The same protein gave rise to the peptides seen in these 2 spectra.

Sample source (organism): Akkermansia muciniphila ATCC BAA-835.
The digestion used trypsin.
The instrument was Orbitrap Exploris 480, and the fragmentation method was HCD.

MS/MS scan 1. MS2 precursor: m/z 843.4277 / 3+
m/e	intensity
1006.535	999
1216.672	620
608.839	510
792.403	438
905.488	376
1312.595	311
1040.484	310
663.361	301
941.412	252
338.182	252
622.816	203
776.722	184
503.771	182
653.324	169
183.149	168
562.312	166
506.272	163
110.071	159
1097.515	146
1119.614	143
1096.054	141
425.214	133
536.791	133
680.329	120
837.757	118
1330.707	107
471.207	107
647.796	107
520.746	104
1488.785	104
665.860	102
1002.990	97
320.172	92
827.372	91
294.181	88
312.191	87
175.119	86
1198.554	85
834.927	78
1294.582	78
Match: SIHSVEC[+71.0371]NVGTNPITIETGKMAR (0.90)
Labelled peaks: {"110.071": "Imm-H", "175.119": "y1", "294.181": "PIT-H2O internal", "312.191": "PIT internal", "320.172": "b3-H2O", "338.182": "b3", "425.214": "b4", "471.207": "b8 2+", "503.771": "y9 2+", "506.272": "b5-H2O", "520.746": "b9 2+", "562.312": "y5", "608.839": "y11 2+", "647.796": "b12-H2O 2+", "653.324": "b6", "663.361": "y6", "665.860": "y12 2+", "776.722": "y21 3+", "792.403": "y7", "827.372": "b7", "905.488": "y8", "941.412": "b8", "1002.990": "y18 2+", "1006.535": "y9", "1040.484": "b9", "1096.054": "y20 2+", "1119.614": "y10", "1198.554": "b11", "1216.672": "y11", "1294.582": "b12-H2O", "1312.595": "b12", "1330.707": "y12", "1488.785": "y14"}

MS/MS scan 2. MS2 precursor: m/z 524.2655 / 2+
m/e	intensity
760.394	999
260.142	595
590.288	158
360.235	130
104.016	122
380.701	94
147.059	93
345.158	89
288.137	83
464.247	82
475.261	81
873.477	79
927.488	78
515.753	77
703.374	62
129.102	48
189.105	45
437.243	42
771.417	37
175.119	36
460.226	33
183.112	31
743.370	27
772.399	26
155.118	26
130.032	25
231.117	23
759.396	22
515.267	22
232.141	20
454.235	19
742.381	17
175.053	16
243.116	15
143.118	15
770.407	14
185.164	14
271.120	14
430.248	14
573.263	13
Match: C[+71.0371]IGIDDKGR (0.90)
Labelled peaks: {"147.059": "a1", "175.119": "y1", "232.141": "y2", "260.142": "a2", "288.137": "b2", "345.158": "b3", "360.235": "y3", "380.701": "y7 2+", "437.243": "y8 2+", "475.261": "y4", "515.753": "p-NH3 2+", "573.263": "b5", "590.288": "y5", "703.374": "y6", "742.381": "y7-H2O", "743.370": "y7-NH3", "760.394": "y7", "873.477": "y8"}

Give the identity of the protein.
Polyribonucleotide nucleotidyltransferase (pnp, B2UNA9).

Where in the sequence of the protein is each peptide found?
SIHSVECNVGTNPITIETGKMAR (2-24), CIGIDDKGR (682-690).

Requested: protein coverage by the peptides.
4% (32 of 714 residues).